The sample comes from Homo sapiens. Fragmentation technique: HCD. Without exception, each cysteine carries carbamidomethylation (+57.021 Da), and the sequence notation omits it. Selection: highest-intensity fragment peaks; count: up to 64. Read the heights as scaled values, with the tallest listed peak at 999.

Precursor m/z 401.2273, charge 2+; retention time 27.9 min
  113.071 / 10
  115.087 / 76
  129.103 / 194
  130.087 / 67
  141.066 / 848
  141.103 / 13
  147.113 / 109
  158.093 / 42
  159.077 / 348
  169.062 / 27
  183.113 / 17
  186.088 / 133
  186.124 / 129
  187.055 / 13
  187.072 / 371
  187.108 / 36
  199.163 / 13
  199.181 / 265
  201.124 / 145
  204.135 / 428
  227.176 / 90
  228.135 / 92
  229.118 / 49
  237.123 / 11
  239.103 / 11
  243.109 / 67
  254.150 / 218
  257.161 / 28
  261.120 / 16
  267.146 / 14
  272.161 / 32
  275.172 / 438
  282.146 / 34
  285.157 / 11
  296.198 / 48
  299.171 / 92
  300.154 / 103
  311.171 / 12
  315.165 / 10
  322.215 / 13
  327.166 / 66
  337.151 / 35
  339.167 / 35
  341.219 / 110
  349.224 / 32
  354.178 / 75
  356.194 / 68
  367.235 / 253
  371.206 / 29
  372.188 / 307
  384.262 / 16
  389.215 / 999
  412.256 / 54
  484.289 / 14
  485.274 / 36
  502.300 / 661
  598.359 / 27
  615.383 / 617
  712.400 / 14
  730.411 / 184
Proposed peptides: {"ADLINAGK": "99%"}
Mods: none | Formula: C34H60N10O12 | Calculated mass: 800.4392 Da | Intensity explained: 77% | Backbone bonds with an ion: 7 of 7 | Order not fixed by the main ion series: none
Annotation: [(389.215, "y4"), (502.300, "y5"), (615.383, "y6"), (275.172, "y3"), (204.135, "y2"), (187.072, "b2"), (159.077, "a2"), (372.188, "y4-NH3"), (199.181, "int(LI-CO)"), (129.103, "y1-H2O"), (730.411, "y7"), (201.124, "int(DL-CO)"), (186.088, "int(NA)"), (186.124, "y2-H2O"), (341.219, "int(LIN)"), (147.113, "y1"), (300.154, "b3"), (299.171, "int(INA)"), (228.135, "int(IN)"), (227.176, "int(LI)"), (356.194, "int(INAG)"), (130.087, "y1-NH3"), (243.109, "int(NAG)"), (412.256, "int(LINA)"), (229.118, "int(DL)"), (158.093, "int(NA-CO)"), (485.274, "y5-NH3"), (187.108, "y2-NH3"), (282.146, "b3-H2O"), (272.161, "a3"), (371.206, "y4-H2O"), (257.161, "y3-H2O"), (169.062, "b2-H2O"), (598.359, "y6-NH3"), (712.400, "y7-H2O")]